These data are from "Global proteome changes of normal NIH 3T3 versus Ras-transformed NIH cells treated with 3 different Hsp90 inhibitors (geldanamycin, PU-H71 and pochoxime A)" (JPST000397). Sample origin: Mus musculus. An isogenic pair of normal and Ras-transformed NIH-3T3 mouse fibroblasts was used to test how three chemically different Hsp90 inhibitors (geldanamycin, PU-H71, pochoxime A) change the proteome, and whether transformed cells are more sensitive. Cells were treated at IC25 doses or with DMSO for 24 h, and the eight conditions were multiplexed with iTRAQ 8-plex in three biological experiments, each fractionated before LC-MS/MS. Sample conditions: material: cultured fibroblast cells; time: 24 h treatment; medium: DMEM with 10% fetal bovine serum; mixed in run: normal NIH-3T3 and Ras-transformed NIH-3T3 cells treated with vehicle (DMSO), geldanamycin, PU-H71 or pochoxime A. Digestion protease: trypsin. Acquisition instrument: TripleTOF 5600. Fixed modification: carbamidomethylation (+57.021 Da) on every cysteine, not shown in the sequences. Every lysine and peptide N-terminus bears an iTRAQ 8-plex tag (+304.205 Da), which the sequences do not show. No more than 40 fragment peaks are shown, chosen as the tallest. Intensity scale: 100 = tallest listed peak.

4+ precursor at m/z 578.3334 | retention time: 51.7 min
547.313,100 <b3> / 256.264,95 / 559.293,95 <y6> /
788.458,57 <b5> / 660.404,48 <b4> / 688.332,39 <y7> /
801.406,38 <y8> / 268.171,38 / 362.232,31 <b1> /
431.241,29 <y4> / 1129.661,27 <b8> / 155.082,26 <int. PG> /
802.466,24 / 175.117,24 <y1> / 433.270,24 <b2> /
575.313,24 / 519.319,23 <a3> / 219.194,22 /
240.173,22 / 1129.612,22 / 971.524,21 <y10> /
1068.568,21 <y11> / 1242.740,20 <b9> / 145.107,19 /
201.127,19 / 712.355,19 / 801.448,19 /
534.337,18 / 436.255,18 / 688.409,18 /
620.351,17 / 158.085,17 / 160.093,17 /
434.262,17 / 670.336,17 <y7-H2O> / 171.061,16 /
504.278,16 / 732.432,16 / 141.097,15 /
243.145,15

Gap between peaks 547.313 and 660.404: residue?
The observed gap, 113.091, agrees with the residue mass of leucine or isoleucine (L/I), 113.084.

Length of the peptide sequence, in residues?
20 residues.

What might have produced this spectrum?
1. GANIQLLDLPGIIEGAAQGR [0.99]

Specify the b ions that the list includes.
b1, b2, b3, b4, b5, b8 and b9.

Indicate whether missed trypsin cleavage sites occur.
Missed sites: 0.

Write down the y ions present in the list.
y1, y4, y6, y7, y8, y10 and y11.